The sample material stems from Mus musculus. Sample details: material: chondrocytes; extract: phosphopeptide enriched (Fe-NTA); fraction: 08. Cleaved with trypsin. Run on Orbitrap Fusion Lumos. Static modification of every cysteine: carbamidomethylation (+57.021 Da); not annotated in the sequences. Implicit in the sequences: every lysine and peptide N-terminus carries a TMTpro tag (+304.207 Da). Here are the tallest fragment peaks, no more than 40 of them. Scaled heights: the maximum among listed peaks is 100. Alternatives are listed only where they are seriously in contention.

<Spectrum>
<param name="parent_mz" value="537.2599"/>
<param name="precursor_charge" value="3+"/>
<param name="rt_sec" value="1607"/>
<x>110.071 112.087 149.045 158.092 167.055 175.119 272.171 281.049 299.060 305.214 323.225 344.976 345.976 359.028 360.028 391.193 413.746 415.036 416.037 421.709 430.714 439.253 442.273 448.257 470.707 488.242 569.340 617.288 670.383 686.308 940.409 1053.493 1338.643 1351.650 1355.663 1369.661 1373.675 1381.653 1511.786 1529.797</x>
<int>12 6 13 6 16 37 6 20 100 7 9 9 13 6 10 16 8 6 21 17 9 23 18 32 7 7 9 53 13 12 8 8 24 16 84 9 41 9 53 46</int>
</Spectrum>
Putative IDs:
1. HLDRS[Phospho]PESER, 99%
Monoisotopic mass: 1608.7582 Da; Share of listed intensity explained: 30%; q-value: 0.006; Species: Mus musculus; Measured neutral mass: 1608.758 Da
Annotation: y5 (617.29), y1 (175.12), b5-H3PO4²⁺ (448.26), b1 (442.27), y7-H3PO4²⁺ (421.71), y3 (391.19), b3 (670.38), y6-H3PO4 (686.31), imm(H) (110.07), b4²⁺ (413.75), intact tag (305.21), b5-H2O²⁺ (488.24), y1-NH3 (158.09), imm(R-NH3) (112.09)